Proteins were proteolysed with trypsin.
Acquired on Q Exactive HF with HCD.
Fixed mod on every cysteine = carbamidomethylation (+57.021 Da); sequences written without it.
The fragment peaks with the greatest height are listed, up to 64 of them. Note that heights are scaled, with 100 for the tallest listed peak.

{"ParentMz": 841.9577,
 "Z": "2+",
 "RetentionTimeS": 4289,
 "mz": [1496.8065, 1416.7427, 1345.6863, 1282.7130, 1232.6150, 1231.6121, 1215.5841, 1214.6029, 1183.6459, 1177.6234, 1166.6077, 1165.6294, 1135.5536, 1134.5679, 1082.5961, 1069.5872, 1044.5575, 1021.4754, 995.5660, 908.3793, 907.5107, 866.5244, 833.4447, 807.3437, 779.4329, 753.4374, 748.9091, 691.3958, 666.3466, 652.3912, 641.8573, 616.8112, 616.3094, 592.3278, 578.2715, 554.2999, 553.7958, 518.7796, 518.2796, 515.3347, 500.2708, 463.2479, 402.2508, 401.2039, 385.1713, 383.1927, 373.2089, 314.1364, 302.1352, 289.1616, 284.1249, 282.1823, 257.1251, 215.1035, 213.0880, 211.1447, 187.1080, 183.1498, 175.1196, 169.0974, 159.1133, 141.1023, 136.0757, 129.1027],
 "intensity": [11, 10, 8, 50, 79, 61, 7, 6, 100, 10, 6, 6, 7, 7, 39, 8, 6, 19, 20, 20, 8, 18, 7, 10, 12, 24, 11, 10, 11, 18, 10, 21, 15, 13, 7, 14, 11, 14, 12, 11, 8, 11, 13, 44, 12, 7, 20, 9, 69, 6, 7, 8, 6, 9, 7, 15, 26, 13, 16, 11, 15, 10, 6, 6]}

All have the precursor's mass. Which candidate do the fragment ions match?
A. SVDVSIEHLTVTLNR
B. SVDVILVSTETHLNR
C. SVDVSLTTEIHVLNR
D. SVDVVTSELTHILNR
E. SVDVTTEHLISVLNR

Best fit: D
The matched b and y ions number 12 for A, 11 for B, 12 for C, 20 for D and 11 for E.

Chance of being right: 0.99
Fragment annotation:
- 159.1133: a2
- 169.0974: b2-H2O
- 175.1196: y1
- 187.1080: b2
- 215.1035: internal-VD
- 284.1249: b3-H2O
- 289.1616: y2
- 302.1352: b3
- 373.2089: a4
- 383.1927: b4-H2O
- 401.2039: b4
- 402.2508: y3
- 500.2708: b5
- 515.3347: y4
- 592.3278: y10++
- 641.8573: y11++
- 652.3912: y5
- 691.3958: y12++
- 748.9091: y13++
- 753.4374: y6
- 833.4447: p-NH3++
- 866.5244: y7
- 995.5660: y8
- 1082.5961: y9
- 1165.6294: y10-H2O
- 1166.6077: y10-NH3
- 1183.6459: y10
- 1282.7130: y11
- 1496.8065: y13